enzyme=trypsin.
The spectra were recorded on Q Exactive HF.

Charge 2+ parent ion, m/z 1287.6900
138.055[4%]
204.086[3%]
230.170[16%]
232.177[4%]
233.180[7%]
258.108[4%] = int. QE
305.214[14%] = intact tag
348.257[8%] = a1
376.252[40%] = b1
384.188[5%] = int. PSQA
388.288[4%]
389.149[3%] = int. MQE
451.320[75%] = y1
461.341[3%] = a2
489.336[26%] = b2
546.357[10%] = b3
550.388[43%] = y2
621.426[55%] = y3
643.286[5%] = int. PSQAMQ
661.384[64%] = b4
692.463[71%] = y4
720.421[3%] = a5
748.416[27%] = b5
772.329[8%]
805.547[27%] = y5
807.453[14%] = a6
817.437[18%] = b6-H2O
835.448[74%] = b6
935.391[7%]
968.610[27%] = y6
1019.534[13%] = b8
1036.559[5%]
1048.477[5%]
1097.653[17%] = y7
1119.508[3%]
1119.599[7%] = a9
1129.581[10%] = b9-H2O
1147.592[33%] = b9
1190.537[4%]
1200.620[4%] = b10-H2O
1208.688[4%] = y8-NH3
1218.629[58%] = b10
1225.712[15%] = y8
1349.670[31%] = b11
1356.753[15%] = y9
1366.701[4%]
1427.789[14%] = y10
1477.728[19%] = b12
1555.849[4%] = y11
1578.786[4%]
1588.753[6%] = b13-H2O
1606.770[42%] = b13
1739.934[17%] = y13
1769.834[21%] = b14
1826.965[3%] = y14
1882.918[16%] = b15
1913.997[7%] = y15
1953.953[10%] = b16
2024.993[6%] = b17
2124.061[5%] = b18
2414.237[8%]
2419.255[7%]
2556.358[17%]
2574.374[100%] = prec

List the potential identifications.
[+304.2071]-ALGDSSPSQAMQEYIAAVK[+304.2071]
ID confidence: 99%

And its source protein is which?
Acyl-CoA-binding domain-containing protein 6 (Acbd6, Q5RJK8), residues 101 to 119.

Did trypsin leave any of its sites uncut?
Zero.